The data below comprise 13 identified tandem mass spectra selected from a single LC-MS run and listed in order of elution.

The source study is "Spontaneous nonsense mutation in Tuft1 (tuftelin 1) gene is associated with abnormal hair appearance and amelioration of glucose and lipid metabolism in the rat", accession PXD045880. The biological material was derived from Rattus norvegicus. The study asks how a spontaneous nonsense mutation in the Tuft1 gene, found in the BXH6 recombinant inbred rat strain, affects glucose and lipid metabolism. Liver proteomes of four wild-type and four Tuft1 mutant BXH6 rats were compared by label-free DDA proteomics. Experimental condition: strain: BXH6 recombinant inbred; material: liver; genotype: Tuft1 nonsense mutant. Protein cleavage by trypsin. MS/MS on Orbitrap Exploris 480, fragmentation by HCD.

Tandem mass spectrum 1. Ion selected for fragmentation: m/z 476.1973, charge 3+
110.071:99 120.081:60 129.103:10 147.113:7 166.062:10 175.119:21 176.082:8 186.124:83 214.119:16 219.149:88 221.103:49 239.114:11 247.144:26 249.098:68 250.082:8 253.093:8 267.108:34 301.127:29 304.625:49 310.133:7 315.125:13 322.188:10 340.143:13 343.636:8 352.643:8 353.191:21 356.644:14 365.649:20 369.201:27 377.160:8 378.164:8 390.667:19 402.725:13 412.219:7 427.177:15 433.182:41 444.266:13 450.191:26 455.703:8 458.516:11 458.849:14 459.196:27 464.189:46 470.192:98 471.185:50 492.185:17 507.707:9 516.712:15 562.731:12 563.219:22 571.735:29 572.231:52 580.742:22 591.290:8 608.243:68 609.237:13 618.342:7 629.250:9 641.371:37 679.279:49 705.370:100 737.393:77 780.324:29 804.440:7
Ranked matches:
- EHQDHTAHC[Methylthio]FR [near certain, 99%]
PTMs: methylthio (MMTS) blocking on C9
Precursor error: +2.4 ppm
Matched intensity: 53%
Fragment annotation:
m/z 110.071: imm H
m/z 120.081: imm F
m/z 175.119: y1
m/z 239.114: a2
m/z 249.098: b2-H2O
m/z 253.093: internal DH
m/z 267.108: b2
m/z 304.625: y4(2+)
m/z 315.125: b5-H2O(2+)
m/z 322.188: y2
m/z 340.143: y5(2+)
m/z 365.649: b6-H2O(2+)
m/z 377.160: b3-H2O
m/z 390.667: y6(2+)
m/z 433.182: y10(3+)
m/z 450.191: y7-H2O(2+)
m/z 459.196: y7(2+)
m/z 470.192: p-H2O(3+)
m/z 471.185: y3
m/z 492.185: b4-H2O
m/z 507.707: y8-H2O(2+)
m/z 516.712: y8(2+)
m/z 571.735: y9-H2O(2+)
m/z 572.231: y9-NH3(2+)
m/z 580.742: y9(2+)
m/z 608.243: y4
m/z 679.279: y5
m/z 780.324: y6

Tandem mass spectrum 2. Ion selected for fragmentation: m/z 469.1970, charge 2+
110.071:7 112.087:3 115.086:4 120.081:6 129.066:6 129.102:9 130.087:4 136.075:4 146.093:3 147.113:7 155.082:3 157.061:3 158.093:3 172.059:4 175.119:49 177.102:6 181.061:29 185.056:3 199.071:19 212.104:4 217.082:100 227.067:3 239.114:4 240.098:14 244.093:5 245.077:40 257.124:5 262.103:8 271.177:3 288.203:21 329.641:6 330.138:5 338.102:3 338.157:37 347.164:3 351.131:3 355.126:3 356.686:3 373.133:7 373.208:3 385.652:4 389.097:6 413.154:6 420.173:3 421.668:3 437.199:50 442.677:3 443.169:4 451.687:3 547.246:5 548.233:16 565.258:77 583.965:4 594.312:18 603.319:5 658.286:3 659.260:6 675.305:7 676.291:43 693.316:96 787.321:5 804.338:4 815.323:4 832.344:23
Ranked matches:
- DEQQC[Methylthio]LR [near certain, 99%]
PTMs: methylthio (MMTS) blocking on C5
Precursor error: +0.1 ppm
Matched intensity: 63%
Fragment annotation:
m/z 112.087: imm R-NH3
m/z 158.093: y1-NH3
m/z 175.119: y1
m/z 217.082: a2
m/z 227.067: b2-H2O
m/z 245.077: b2
m/z 257.124: internal QQ
m/z 271.177: y2-NH3
m/z 288.203: y2
m/z 347.164: y5(2+)
m/z 355.126: b3-H2O
m/z 373.133: b3
m/z 420.173: y3-NH3
m/z 437.199: y3
m/z 547.246: y4-H2O
m/z 548.233: y4-NH3
m/z 565.258: y4
m/z 676.291: y5-NH3
m/z 693.316: y5

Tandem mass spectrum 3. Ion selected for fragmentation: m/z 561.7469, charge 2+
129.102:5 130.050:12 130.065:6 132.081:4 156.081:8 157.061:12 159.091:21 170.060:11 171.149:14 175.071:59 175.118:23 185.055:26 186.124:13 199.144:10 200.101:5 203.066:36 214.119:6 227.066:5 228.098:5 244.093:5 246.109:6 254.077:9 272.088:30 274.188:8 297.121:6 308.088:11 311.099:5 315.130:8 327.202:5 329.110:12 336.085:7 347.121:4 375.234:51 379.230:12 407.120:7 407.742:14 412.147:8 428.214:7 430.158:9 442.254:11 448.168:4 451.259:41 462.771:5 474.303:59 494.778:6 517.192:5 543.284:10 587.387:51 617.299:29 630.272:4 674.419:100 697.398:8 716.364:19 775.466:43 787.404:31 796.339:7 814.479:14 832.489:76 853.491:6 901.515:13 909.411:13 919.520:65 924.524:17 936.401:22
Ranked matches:
- WC[Methylthio]AVGQQER [very likely, 90%]
PTMs: methylthio (MMTS) blocking on C2
Precursor error: +4.1 ppm
Matched intensity: 15%
Fragment annotation:
m/z 159.091: imm W
m/z 175.118: y1
m/z 308.088: a2
m/z 336.085: b2
m/z 407.120: b3
m/z 617.299: y5
m/z 716.364: y6
m/z 787.404: y7
m/z 936.401: y8
Probably mixed in: VVAGVASALAHK, charge 2, m/z 561.84; its peaks: b2 199.144, b4 327.202, y7 697.398, y9 853.491, y10 924.524

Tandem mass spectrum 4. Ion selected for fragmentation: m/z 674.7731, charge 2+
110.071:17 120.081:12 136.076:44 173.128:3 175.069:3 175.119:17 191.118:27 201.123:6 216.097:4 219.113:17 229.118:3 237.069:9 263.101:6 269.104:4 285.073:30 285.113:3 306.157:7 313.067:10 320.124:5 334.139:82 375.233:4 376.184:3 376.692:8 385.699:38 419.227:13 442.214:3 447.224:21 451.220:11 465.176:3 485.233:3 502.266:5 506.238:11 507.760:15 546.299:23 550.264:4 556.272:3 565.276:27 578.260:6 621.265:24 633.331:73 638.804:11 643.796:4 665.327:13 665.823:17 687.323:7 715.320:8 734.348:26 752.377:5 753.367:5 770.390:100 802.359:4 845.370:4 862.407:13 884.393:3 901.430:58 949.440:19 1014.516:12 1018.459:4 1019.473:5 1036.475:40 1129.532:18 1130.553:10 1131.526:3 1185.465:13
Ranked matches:
- YC[Methylthio]SSQIDAEMR [near certain, 99%]
PTMs: methylthio (MMTS) blocking on C2
Precursor error: +4.4 ppm
Matched intensity: 26%
Fragment annotation:
m/z 136.076: imm Y
m/z 175.119: y1
m/z 285.073: a2
m/z 306.157: y2
m/z 313.067: b2
m/z 506.238: y4
m/z 621.265: y5
m/z 734.348: y6
m/z 862.407: y7
m/z 949.440: y8
m/z 1018.459: y9-H2O
m/z 1036.475: y9
m/z 1185.465: y10
Probably mixed in: AFDLMHSGNSIR, charge 2, m/z 674.33; its peaks: b2 219.113, b3 334.139, y3 375.233, b4 447.224, y5 546.299, b5 578.260, y6 633.331, b6 715.320, y7 770.390, b7 802.359, y8 901.430, y9 1014.516, y10 1129.532

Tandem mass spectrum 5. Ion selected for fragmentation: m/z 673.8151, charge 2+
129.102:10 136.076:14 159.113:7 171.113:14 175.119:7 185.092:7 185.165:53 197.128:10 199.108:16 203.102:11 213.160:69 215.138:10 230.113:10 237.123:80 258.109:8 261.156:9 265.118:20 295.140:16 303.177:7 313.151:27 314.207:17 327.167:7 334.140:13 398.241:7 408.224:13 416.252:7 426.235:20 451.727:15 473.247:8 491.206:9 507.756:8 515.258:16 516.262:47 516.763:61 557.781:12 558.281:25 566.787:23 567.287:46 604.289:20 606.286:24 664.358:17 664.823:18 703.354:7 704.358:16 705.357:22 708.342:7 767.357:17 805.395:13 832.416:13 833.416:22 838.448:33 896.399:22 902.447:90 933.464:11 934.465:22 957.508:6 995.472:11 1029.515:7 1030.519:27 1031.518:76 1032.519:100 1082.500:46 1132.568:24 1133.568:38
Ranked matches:
- TYSVEYLDDNK [near certain, 99%]
PTMs: none
Precursor error: +8.8 ppm
Matched intensity: 18%
Fragment annotation:
m/z 129.102: y1-H2O
m/z 136.076: imm Y
m/z 237.123: a2
m/z 261.156: y2
m/z 265.118: b2
m/z 334.140: b3-H2O
m/z 491.206: y4
m/z 604.289: y5
m/z 767.357: y6
m/z 896.399: y7
m/z 995.472: y8
m/z 1082.500: y9

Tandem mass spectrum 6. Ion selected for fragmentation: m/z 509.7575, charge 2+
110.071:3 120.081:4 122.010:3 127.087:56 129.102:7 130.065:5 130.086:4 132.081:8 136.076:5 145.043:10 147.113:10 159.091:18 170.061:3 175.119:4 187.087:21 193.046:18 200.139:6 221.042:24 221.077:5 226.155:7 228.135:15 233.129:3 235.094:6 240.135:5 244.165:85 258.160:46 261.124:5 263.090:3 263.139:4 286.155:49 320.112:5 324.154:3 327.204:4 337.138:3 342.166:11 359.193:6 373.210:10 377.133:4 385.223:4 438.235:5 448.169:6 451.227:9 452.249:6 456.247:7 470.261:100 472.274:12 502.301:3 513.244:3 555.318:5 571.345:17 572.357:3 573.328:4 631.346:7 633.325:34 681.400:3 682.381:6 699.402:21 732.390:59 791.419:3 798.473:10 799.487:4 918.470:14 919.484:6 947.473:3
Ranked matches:
- AC[Methylthio]VQVLDPK [near certain, 99%]
PTMs: methylthio (MMTS) blocking on C2
Precursor error: +1.7 ppm
Matched intensity: 32%
Fragment annotation:
m/z 129.102: y1-H2O
m/z 130.086: y1-NH3
m/z 147.113: y1
m/z 193.046: a2
m/z 221.042: b2
m/z 226.155: y2-H2O
m/z 244.165: y2
m/z 320.112: b3
m/z 327.204: internal VQV
m/z 342.166: y3-NH3
m/z 359.193: y3
m/z 377.133: internal C[Methylthio]VQ
m/z 448.169: b4
m/z 456.247: internal QVLD
m/z 472.274: y4
m/z 571.345: y5
m/z 681.400: y6-H2O
m/z 682.381: y6-NH3
m/z 699.402: y6
m/z 798.473: y7
m/z 947.473: y8
Probably mixed in: VWVYPPEK, charge 2, m/z 509.27; its peaks: b2 286.155, y3 373.210, b3 385.223, y4 470.261, y5 633.325, y6 732.390, y7 918.470

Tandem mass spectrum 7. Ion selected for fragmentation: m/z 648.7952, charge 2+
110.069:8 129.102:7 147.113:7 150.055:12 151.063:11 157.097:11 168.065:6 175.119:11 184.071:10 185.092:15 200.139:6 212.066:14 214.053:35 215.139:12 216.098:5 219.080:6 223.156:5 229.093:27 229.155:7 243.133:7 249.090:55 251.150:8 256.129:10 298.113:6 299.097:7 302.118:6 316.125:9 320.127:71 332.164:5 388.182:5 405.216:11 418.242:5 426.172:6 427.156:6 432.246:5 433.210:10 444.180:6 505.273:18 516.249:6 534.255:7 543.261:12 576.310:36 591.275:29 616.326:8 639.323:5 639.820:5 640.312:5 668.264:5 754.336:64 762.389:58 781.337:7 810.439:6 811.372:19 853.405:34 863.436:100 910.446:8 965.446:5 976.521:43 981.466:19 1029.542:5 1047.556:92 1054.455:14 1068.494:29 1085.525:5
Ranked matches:
- LEGTDLSC[Methylthio]PTSK [very likely, 90%]
PTMs: methylthio (MMTS) blocking on C8
Precursor error: +1.6 ppm
Matched intensity: 5%
Fragment annotation:
m/z 129.102: y1-H2O
m/z 147.113: y1
m/z 215.139: a2
m/z 243.133: b2
m/z 432.246: y4
m/z 1054.455: y10
Probably mixed in: TM[Oxidation]ALTWASSGVR, charge 2, m/z 648.33; its peaks: y1 175.119, b2 249.090, b3 320.127, y4 418.242, b4 433.210, y5 505.273, b5 534.255, y6 576.310, y7 762.389, y8 863.436, b9 965.446, y9 976.521, y10 1047.556

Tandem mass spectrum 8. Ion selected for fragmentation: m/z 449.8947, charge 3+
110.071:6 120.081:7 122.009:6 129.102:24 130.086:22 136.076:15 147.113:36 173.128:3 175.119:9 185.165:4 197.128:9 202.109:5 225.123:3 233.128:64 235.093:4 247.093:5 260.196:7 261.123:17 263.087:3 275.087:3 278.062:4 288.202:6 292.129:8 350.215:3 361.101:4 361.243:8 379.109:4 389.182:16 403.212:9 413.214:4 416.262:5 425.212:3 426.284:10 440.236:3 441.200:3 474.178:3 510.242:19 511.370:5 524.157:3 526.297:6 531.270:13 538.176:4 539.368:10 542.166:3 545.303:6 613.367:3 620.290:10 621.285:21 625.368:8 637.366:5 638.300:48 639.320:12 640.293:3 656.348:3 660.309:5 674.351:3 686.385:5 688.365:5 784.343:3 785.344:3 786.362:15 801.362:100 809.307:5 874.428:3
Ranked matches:
- RVGLIC[Methylthio]EGAPMR [very likely, 90%]
PTMs: methylthio (MMTS) blocking on C6
Precursor error: +0.1 ppm
Matched intensity: 13%
Fragment annotation:
m/z 120.081: b2-NH3(2+)
m/z 175.119: y1
m/z 202.109: y3(2+)
m/z 403.212: y3
m/z 426.284: b4
m/z 511.370: a5
m/z 531.270: y5
m/z 539.368: b5
m/z 660.309: y6
m/z 688.365: b6
m/z 809.307: y7
m/z 874.428: b8

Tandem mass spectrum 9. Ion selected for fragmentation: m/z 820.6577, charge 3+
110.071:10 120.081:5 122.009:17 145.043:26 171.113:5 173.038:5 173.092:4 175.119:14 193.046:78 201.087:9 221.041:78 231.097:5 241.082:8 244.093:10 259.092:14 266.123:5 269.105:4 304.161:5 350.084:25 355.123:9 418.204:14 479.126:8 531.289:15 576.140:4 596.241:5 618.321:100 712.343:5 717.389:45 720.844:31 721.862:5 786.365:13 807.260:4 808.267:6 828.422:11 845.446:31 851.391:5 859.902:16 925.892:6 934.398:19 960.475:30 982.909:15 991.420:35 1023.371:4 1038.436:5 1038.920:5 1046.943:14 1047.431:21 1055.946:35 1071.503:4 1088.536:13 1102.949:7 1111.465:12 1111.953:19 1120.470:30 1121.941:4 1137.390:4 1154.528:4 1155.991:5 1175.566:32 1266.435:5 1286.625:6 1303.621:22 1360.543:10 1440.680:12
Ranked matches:
- C[Methylthio]AEENC[Methylthio]FMHQSQDQVSLNER [near certain, 99%]
PTMs: methylthio (MMTS) blocking on C1 and methylthio (MMTS) blocking on C6
Precursor error: +3.3 ppm
Matched intensity: 89%
Fragment annotation:
m/z 110.071: imm H
m/z 120.081: imm F
m/z 122.009: a1
m/z 173.092: internal AE-CO
m/z 175.119: y1
m/z 193.046: a2
m/z 201.087: internal AE
m/z 221.041: b2
m/z 231.097: internal EE-CO
m/z 241.082: internal EE-H2O
m/z 244.093: internal EN
m/z 259.092: internal EE
m/z 266.123: internal HQ
m/z 269.105: internal MH
m/z 304.161: y2
m/z 350.084: b3
m/z 418.204: y3
m/z 479.126: b4
m/z 531.289: y4
m/z 576.140: b5-NH3
m/z 618.321: y5
m/z 717.389: y6
m/z 720.844: y12(2+)
m/z 786.365: y13(2+)
m/z 808.267: b13(2+)
m/z 828.422: y7-NH3
m/z 845.446: y7
m/z 851.391: y14-NH3(2+)
m/z 859.902: y14(2+)
m/z 925.892: y15-NH3(2+)
m/z 934.398: y15(2+)
m/z 960.475: y8
m/z 982.909: y16-NH3(2+)
m/z 991.420: y16(2+)
m/z 1046.943: y17-H2O(2+)
m/z 1047.431: y17-NH3(2+)
m/z 1055.946: y17(2+)
m/z 1071.503: y9-NH3
m/z 1088.536: y9
m/z 1111.465: y18-H2O(2+)
m/z 1111.953: y18-NH3(2+)
m/z 1120.470: y18(2+)
m/z 1155.991: y19(2+)
m/z 1175.566: y10
m/z 1303.621: y11
m/z 1440.680: y12

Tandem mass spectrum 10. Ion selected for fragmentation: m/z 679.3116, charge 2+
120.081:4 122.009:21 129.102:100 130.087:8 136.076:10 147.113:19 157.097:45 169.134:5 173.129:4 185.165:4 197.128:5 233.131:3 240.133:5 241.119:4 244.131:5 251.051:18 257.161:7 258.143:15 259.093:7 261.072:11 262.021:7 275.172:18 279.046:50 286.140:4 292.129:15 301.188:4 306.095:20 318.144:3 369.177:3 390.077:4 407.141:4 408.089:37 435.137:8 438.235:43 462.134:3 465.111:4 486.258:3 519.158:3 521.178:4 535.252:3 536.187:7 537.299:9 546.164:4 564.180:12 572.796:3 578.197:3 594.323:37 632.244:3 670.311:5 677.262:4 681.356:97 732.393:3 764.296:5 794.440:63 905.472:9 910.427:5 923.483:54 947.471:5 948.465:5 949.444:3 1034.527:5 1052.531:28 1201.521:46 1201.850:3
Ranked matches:
- GVC[Methylthio]EEISGVYQK [near certain, 99%]
PTMs: methylthio (MMTS) blocking on C3
Precursor error: +2.4 ppm
Matched intensity: 85%
Fragment annotation:
m/z 129.102: a2
m/z 130.087: y1-NH3
m/z 136.076: imm Y
m/z 147.113: y1
m/z 157.097: b2
m/z 244.131: internal SGV
m/z 251.051: internal C[Methylthio]E-CO
m/z 257.161: y2-H2O
m/z 258.143: y2-NH3
m/z 259.093: internal EE
m/z 275.172: y2
m/z 279.046: internal C[Methylthio]E
m/z 292.129: internal YQ
m/z 306.095: b3
m/z 390.077: internal C[Methylthio]EE-H2O
m/z 407.141: a4
m/z 408.089: internal C[Methylthio]EE
m/z 435.137: b4
m/z 438.235: y3
m/z 536.187: a5
m/z 537.299: y4
m/z 546.164: b5-H2O
m/z 564.180: b5
m/z 594.323: y5
m/z 670.311: p-H2O(2+)
m/z 677.262: b6
m/z 681.356: y6
m/z 764.296: b7
m/z 794.440: y7
m/z 905.472: y8-H2O
m/z 923.483: y8
m/z 1052.531: y9
m/z 1201.521: y10

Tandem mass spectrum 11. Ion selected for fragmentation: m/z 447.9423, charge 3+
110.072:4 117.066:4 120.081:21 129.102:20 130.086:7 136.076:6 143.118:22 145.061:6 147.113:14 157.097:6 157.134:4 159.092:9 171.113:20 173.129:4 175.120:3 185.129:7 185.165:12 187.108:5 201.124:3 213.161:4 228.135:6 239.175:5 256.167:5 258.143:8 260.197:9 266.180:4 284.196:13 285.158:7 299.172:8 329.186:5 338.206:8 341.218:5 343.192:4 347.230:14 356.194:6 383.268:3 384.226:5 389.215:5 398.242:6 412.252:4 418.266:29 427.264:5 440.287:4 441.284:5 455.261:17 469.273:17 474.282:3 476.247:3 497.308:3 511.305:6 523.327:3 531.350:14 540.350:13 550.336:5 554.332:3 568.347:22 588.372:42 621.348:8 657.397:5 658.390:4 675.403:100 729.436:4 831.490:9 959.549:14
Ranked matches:
- VAIVGAGVSGLASIK [near certain, 99%]
PTMs: none
Precursor error: +1.7 ppm
Matched intensity: 72%
Fragment annotation:
m/z 117.066: internal SG-CO
m/z 129.102: y1-H2O
m/z 130.086: y1-NH3
m/z 143.118: a2
m/z 145.061: internal SG
m/z 147.113: y1
m/z 157.097: internal VG
m/z 157.134: internal AI-CO
m/z 171.113: b2
m/z 185.129: internal AI
m/z 185.165: internal IV-CO
m/z 187.108: internal VS
m/z 201.124: y4-NH3(2+)
m/z 213.161: internal IV
m/z 228.135: internal VGA
m/z 258.143: internal SGL
m/z 260.197: y2
m/z 266.180: y5(2+)
m/z 284.196: b3
m/z 285.158: internal VGAG
m/z 338.206: y7(2+)
m/z 341.218: internal AIVG
m/z 347.230: y3
m/z 383.268: b4
m/z 418.266: y4
m/z 440.287: b5
m/z 531.350: y5
m/z 540.350: a7
m/z 550.336: b7-H2O
m/z 568.347: b7
m/z 588.372: y6
m/z 657.397: y7-H2O
m/z 675.403: y7
m/z 831.490: y9
m/z 959.549: y11

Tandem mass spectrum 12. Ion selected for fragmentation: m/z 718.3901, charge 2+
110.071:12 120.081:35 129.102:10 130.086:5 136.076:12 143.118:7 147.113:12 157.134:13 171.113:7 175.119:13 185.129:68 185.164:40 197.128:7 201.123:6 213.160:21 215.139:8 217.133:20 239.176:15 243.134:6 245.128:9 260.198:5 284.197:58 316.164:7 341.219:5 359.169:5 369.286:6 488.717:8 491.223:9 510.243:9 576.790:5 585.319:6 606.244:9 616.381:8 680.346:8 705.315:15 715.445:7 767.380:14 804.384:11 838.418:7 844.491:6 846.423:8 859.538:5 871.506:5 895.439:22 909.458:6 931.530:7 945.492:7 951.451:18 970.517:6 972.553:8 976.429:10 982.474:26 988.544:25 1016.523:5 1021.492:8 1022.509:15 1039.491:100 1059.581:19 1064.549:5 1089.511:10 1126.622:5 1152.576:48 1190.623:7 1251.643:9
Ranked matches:
- IAVIGSGASGLTC[Methylthio]IK [near certain, 99%]
PTMs: methylthio (MMTS) blocking on C13
Precursor error: +5.7 ppm
Matched intensity: 56%
Fragment annotation:
m/z 129.102: y1-H2O
m/z 130.086: y1-NH3
m/z 143.118: internal AV-CO
m/z 147.113: y1
m/z 157.134: a2
m/z 171.113: internal AV
m/z 185.129: b2
m/z 185.164: internal VI-CO
m/z 197.128: internal LT-H2O
m/z 213.160: internal VI
m/z 215.139: internal LT
m/z 260.198: y2
m/z 284.197: b3
m/z 341.219: internal AVIG
m/z 510.243: y4
m/z 576.790: y12(2+)
m/z 680.346: y6
m/z 767.380: y7
m/z 838.418: y8
m/z 895.439: y9
m/z 982.474: y10
m/z 1039.491: y11
m/z 1152.576: y12
m/z 1251.643: y13

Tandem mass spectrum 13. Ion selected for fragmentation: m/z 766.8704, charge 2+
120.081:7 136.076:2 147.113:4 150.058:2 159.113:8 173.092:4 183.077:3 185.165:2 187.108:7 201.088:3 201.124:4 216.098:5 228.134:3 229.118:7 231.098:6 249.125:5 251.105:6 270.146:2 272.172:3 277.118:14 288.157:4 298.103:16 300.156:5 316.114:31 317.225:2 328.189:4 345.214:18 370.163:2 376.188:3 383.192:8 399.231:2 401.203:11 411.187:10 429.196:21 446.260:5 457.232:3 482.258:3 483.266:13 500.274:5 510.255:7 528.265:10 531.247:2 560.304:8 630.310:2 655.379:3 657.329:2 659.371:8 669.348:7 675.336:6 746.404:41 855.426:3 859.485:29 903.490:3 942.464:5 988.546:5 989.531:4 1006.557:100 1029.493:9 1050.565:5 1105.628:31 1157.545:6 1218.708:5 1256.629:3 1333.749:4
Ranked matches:
- FEVQSSWWPNPR [very likely, 90%]
PTMs: none
Precursor error: +3.5 ppm
Matched intensity: 14%
Fragment annotation:
m/z 120.081: imm F
m/z 249.125: a2
m/z 272.172: y2
m/z 277.118: b2
m/z 376.188: b3
m/z 483.266: y4
m/z 669.348: y5
m/z 855.426: y6
m/z 942.464: y7
m/z 1029.493: y8
m/z 1157.545: y9
m/z 1256.629: y10
Probably mixed in: EADLVFISVNTPTK, charge 2, m/z 767.41; its peaks: y1 147.113, b2 201.088, b3 316.114, y3 345.214, b4 429.196, y4 446.260, b5 528.265, y5 560.304, y6 659.371, b6 675.336, y7 746.404, y8 859.485, y9 1006.557, y10 1105.628, y11 1218.708